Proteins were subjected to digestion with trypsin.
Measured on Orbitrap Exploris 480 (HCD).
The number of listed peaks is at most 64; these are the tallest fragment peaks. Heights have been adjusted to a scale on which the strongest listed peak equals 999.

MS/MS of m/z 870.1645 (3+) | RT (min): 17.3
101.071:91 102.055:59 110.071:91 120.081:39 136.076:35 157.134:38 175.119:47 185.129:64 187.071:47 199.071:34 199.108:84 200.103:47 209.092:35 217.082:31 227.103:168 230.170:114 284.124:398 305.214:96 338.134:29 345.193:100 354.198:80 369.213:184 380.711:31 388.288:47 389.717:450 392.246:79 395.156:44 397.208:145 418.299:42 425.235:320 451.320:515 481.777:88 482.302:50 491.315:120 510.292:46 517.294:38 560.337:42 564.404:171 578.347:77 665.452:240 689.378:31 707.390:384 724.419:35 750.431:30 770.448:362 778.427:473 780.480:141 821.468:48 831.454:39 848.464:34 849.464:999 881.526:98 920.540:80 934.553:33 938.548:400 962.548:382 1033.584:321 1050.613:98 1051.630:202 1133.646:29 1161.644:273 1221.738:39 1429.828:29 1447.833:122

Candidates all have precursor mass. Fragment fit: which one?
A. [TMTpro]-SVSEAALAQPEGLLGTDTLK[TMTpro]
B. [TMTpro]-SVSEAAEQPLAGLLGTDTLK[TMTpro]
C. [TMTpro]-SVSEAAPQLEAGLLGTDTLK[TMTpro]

Candidate A: [TMTpro]-SVSEAALAQPEGLLGTDTLK[TMTpro]. Count the b and y ions that match: 19 for A, 14 for B and 14 for C.

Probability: 99%
Ions assigned: 849.464 b6, 451.320 y1, 778.427 b5, 938.548 y6, 284.124 int PEG, 707.390 b4, 962.548 b7, 1033.584 b8, 1161.644 b9, 665.452 y3, 1051.630 y7, 564.404 y2, 227.103 int PE, 397.208 int PEGL, 780.480 y4, 1447.833 y11, 491.315 b2, 881.526 y5, 305.214 whole tag, 101.071 imm(Q), 199.108 int PE-28, 920.540 y6-18, 392.246 b1, 578.347 b3, 185.129 int AL, 102.055 imm(E), 821.468 a6, 200.103 int AQ, 187.071 int EG, 510.292 int PEGLL, 560.337 b3-18, 831.454 b6-18, 1221.738 y9, 157.134 int AL-28, 209.092 int PE-18, 724.419 y11^2+, 199.071 int SE-18, 934.553 a7, 217.082 int SE, 689.378 b4-18, 750.431 a5, 1133.646 a9, 1429.828 y11-18